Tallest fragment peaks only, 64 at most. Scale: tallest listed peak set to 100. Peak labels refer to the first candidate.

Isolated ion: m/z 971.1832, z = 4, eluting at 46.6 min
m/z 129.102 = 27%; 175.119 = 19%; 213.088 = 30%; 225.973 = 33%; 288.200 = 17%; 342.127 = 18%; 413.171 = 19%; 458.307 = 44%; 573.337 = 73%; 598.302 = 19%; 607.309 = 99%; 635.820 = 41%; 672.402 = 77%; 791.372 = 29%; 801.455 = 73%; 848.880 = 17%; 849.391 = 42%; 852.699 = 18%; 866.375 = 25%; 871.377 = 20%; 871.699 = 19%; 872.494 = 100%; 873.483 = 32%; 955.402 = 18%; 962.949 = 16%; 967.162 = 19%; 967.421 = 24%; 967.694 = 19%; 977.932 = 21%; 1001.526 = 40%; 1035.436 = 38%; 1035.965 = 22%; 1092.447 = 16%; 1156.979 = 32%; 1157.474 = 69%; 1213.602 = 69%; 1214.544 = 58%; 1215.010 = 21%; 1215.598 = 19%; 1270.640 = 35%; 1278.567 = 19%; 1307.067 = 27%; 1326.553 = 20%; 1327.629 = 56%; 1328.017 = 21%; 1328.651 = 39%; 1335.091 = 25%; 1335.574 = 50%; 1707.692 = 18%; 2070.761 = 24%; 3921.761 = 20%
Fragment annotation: 175.119 (y1 +R) | 288.200 (y2 +L) | 458.307 (y4 +GL) | 573.337 (y5 +D) | 672.402 (y6 +V) | 801.455 (y7 +E) | 872.494 (y8 +A) | 1001.526 (y9 +E) | 1213.602 (y11 +PD) | 607.309 (y11^2) | 1270.640 (y12 +G) | 635.820 (y12^2) | 1327.629 (y13 +G) | 849.391 (b7) | 791.372 (b13^2) | 848.880 (b14^2 +D) | 977.932 (b16^2 +EE) | 1035.436 (b17^2 +D) | 1092.447 (b19^2 +GG) | 1156.979 (b20^2 +E) | 871.377 (b23^3 +NQG) | 598.302 (y11-18^2) | 1326.553 (b24-17^2) | 213.088 (internal PD) | 342.127 (internal PDE) | 1157.474 (b20^2 M+1)
Assignment: KVDVDEYDENKFVDEEDGGENQGGPDEAEVDGLLR
Conf.: 99%
PTMs: none; Intensity explained: 64%; Residues the ladder does not order: K1-Y7, D8-V13, N21-Q22, P25-D26, G32-L33

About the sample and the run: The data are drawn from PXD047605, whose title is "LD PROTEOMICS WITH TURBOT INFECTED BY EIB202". Biological source: Scophthalmus maximus. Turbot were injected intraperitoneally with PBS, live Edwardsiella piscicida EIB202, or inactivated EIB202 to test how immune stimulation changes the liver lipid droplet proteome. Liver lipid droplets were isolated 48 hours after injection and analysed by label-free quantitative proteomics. Sample details: material: liver lipid droplets; time: 48 hours post-injection; treatment: PBS injection (control). enzyme=trypsin. Peptides were fragmented with HCD and the spectra were recorded on Q Exactive HF.